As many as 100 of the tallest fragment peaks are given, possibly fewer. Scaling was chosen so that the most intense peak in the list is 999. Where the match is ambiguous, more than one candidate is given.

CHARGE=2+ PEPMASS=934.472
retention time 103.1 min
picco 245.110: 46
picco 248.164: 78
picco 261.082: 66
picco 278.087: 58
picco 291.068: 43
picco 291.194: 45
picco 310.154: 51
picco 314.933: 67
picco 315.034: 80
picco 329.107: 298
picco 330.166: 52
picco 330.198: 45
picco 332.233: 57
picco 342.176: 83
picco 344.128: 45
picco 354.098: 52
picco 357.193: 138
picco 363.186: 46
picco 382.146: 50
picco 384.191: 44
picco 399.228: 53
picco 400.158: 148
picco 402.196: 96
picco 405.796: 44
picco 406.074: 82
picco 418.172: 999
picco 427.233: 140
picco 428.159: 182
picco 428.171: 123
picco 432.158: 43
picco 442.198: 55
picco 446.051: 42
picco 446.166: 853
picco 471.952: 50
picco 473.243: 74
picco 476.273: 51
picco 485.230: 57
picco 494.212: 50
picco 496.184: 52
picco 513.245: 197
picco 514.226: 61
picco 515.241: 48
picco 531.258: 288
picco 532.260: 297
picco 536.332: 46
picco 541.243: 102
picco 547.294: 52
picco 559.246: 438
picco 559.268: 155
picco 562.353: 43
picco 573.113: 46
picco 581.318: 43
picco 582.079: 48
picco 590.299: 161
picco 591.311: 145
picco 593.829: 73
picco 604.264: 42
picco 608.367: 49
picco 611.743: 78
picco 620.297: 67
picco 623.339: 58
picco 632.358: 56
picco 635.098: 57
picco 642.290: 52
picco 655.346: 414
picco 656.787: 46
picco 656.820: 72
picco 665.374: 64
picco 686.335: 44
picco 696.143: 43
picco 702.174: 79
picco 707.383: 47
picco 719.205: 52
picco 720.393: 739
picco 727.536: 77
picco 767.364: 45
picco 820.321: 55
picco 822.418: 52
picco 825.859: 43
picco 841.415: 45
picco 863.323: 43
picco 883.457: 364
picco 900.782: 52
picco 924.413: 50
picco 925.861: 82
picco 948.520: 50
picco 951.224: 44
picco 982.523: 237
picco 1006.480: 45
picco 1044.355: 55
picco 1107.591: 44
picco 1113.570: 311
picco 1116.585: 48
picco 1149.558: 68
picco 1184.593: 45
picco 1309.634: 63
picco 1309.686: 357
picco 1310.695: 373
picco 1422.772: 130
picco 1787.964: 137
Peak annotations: 248.164 is y2 +TK; 363.186 is y3 +D; 476.273 is y4 +I; 623.339 is y5 +F; 720.393 is y6 +P; 883.457 is y7 +Y; 982.523 is y8 +V; 1113.570 is y9 +M; 1309.686 is y11 +PV; 655.346 is y11^2; 1422.772 is y12 +I; 446.166 is b4; 559.246 is b5 +I; 428.159 is b4-H2O; 541.243 is b5-H2O; 418.172 is a4; 531.258 is a5; 330.166 is int. IDT; 357.193 is int. GWI; 473.243 is int. PFID; 590.299 is int. PVMVY; 1310.695 is y11 13C
Putative peptide: SDGWIPVMVYPFIDTK (prob. 0.99)
Mods: none
Chemical formula: C89H130N18O24S
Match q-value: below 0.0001
Protein match: Alpha-1,2-mannosyltransferase alg9 (alg9, Q9P7Q9)
Species: Schizosaccharomyces pombe
Precursor neutral mass: 1866.929 Da
Order not fixed by the main ion series: S1-W4, P6-V7, T15-K16

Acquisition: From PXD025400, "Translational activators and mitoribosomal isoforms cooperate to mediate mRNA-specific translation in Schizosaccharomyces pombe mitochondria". Source species: Schizosaccharomyces pombe 927. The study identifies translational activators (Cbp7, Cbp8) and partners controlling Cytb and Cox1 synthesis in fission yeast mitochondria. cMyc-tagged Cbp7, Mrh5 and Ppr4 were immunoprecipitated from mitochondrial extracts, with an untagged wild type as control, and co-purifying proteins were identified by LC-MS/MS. Anti-cMyc immunoprecipitation from mitochondria (Mg2+), short SDS-PAGE migration, Coomassie staining, in-gel trypsin digestion; nanoElute C18 Aurora column 100 min gradient, timsTOF Pro PASEF DDA, m/z 100-1700. Recorded for this sample: material: mitochondria; extract: anti-cMyc immunoprecipitate. enzyme=trypsin. Data acquired on timsTOF Pro.